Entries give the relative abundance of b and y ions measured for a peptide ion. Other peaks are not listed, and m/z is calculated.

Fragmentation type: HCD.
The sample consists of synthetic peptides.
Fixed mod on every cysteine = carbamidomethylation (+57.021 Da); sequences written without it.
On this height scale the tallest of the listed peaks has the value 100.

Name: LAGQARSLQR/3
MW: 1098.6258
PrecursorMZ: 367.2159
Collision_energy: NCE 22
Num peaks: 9
175.119 1 y1
185.128 7 b2
242.150 1 b3
330.201 1 y5²⁺
365.720 1 y6²⁺
429.749 1 y7²⁺
458.260 87 y8²⁺
493.778 100 y9²⁺
503.294 1 y4

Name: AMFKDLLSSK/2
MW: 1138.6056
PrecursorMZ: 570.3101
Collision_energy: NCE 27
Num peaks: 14
147.113 73 y1
203.085 35 b2
234.145 21 y2
321.177 17 y3
395.737 10 y7²⁺
469.271 100 y8²⁺
534.792 32 y9²⁺
547.345 12 y5
662.372 47 y6
790.467 42 y7
819.443 19 b7
906.475 12 b8
937.535 71 y8
993.507 14 b9

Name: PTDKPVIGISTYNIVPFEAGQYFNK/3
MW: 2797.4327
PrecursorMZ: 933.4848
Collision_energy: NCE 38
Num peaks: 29
147.113 15 y1
199.108 19 b2
261.156 44 y2
314.135 31 b3
404.732 5 b8²⁺
408.224 31 y3
442.230 58 b4
461.274 18 b9²⁺
539.282 8 b5
555.314 6 b11²⁺
571.287 40 y4
600.788 8 y10²⁺
638.351 37 b6
693.867 17 b13²⁺
699.346 11 y5
751.435 52 b7
756.367 37 y6
808.456 32 b8
827.405 41 y7
921.540 36 b9
939.457 5 y16²⁺
956.447 23 y8
986.525 7 b18²⁺
1008.572 13 b10
1103.516 23 y9
1109.620 12 b11
1200.568 100 y10
1299.637 15 y11
1386.726 15 b13

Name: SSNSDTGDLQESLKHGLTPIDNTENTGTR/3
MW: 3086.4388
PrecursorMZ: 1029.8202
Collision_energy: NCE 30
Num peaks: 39
175.071 15 b2
175.119 10 y1
289.114 8 b3
333.188 6 y3
376.146 8 b4
434.236 5 y4
491.173 7 b5
548.279 14 y5
592.221 7 b6
609.291 17 y11²⁺
659.815 3 y12²⁺
677.321 11 y6
764.269 7 b8
778.369 9 y7
813.398 15 y15²⁺
877.445 13 y16²⁺
885.419 3 b17²⁺
892.412 60 y8
933.987 6 y17²⁺
935.943 4 b18²⁺
977.503 19 y18²⁺
1007.439 32 y9
1042.024 13 y19²⁺
1098.524 7 b21²⁺
1106.054 10 y20²⁺
1120.523 8 y10
1162.596 21 y21²⁺
1217.576 100 y11
1220.109 5 y22²⁺
1248.620 26 y23²⁺
1299.144 16 y24²⁺
1318.623 30 y12
1356.657 14 y25²⁺
1400.173 8 y26²⁺
1457.171 5 b28²⁺
1457.195 5 y27²⁺
1488.729 30 y14
1625.788 23 y15
1753.883 3 y16

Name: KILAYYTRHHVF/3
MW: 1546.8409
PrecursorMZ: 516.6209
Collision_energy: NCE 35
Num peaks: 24
166.086 37 y1
242.186 16 b2
265.155 35 y2
348.190 12 y5²⁺
355.270 7 b3
402.214 25 y3
426.307 5 b4
480.246 9 y7²⁺
505.295 7 b8²⁺
539.273 8 y4
561.778 29 y8²⁺
573.825 54 b9²⁺
589.371 3 b5
597.296 45 y9²⁺
642.354 52 b10²⁺
653.838 100 y10²⁺
710.380 33 y11²⁺
796.421 23 y6
959.485 29 y7
1009.583 5 b8
1122.548 20 y8
1146.642 9 b9
1193.585 19 y9
1306.669 2 y10

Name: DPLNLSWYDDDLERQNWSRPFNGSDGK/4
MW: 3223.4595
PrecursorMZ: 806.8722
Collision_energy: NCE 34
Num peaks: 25
147.113 40 y1
204.134 100 y2
213.087 98 b2
319.161 10 y3
326.171 63 b3
406.193 6 y4
440.214 70 b4
463.215 9 y5
553.298 29 b5
630.978 9 y16³⁺
640.330 8 b6
707.663 11 y18³⁺
746.005 7 y19³⁺
800.360 31 y20³⁺
821.379 19 y8
824.901 16 y14²⁺
891.397 53 y22³⁺
929.092 9 y23³⁺
945.964 33 y16²⁺
1003.477 26 y17²⁺
1060.991 29 y18²⁺
1118.504 34 y19²⁺
1200.036 61 y20²⁺
1293.076 21 y21²⁺
1336.592 31 y22²⁺

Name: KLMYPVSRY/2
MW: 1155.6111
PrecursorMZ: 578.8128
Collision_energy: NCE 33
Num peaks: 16
182.081 1 y1
242.186 8 b2
311.171 4 y5²⁺
338.182 3 y2
373.227 8 b3
392.703 1 y6²⁺
425.214 4 y3
488.276 1 b8²⁺
524.283 3 y4
536.290 8 b4
621.336 98 y5
633.343 1 b5
732.411 1 b6
784.399 50 y6
915.439 100 y7
1028.523 52 y8

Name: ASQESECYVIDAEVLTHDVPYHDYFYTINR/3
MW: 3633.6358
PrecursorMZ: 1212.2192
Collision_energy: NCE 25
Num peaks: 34
159.076 7 b2
287.135 11 b3
416.178 32 b4
503.210 11 b5
503.294 9 y4
632.252 13 b6
744.849 56 y11²⁺
792.283 17 b7
794.383 23 y12²⁺
851.897 16 y13²⁺
920.426 25 y14²⁺
955.346 21 b8
970.950 24 y15²⁺
976.489 17 y7
1027.492 27 y16²⁺
1054.415 28 b9
1073.984 9 b19²⁺
1077.026 26 y17²⁺
1141.547 12 y18²⁺
1167.499 11 b10
1177.066 36 y19²⁺
1228.575 8 y9
1234.579 70 y20²⁺
1272.571 9 b22²⁺
1291.122 100 y21²⁺
1340.656 77 y22²⁺
1391.638 9 y10
1422.187 48 y23²⁺
1488.691 27 y11
1502.203 62 y24²⁺
1566.724 46 y25²⁺
1587.759 10 y12
1610.240 44 y26²⁺
1674.761 29 y27²⁺

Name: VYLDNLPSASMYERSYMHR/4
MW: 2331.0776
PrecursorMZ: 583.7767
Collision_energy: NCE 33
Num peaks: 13
175.119 28 y1
263.139 13 b2
425.211 3 y6²⁺
491.250 4 b4
538.910 20 y13³⁺
571.264 17 y8²⁺
605.293 12 b5
636.784 3 y9²⁺
680.300 18 y10²⁺
715.819 27 y11²⁺
718.377 10 b6
759.335 70 y12²⁺
807.861 100 y13²⁺